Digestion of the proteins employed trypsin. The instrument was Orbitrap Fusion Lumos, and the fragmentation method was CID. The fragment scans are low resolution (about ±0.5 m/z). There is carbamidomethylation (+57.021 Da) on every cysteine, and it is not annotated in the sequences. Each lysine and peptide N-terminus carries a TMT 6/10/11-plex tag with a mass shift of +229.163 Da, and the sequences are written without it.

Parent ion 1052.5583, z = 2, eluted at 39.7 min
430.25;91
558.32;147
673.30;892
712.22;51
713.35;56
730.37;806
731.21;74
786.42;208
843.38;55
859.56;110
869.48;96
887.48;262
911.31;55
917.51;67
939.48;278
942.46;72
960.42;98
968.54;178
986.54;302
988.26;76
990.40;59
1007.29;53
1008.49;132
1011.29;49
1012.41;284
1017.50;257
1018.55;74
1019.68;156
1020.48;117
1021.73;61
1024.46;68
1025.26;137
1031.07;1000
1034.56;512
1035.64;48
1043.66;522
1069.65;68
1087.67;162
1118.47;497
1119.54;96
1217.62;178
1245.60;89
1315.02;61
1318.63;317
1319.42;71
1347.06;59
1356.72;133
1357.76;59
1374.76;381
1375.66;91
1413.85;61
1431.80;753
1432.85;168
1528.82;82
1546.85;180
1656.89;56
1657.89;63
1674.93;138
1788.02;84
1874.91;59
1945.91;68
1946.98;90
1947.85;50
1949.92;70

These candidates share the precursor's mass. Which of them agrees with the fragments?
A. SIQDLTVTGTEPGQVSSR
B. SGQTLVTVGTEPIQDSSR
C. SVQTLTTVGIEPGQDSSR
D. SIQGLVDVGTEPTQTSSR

Candidate A. Matched ions (b and y): 22 for A, 1 for B, 7 for C and 6 for D.

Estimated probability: 0.99
Labelled peaks:
b2: 430.25
b3: 558.32
b4: 673.30
y7-H2O: 712.22
y7-NH3: 713.35
y7: 730.37
y7 13C: 731.21
b5: 786.42
y8 or a6: 859.56
b6-H2O: 869.48
b6: 887.48
y9-H2O: 942.46
y9: 960.42
b7-H2O: 968.54
b7: 986.54
y10: 1017.50
y10 13C: 1018.55
prec-H2O(2+): 1043.66
b8-H2O: 1069.65
b8: 1087.67
y11: 1118.47
y11 13C: 1119.54
y12: 1217.62
b10: 1245.60
y13: 1318.63
b11-H2O: 1356.72
b11: 1374.76
b11 13C: 1375.66
y14-H2O: 1413.85
y14: 1431.80
y14 13C: 1432.85
b13: 1528.82
y15: 1546.85
b14: 1656.89
y16-NH3: 1657.89
y16: 1674.93
y17: 1788.02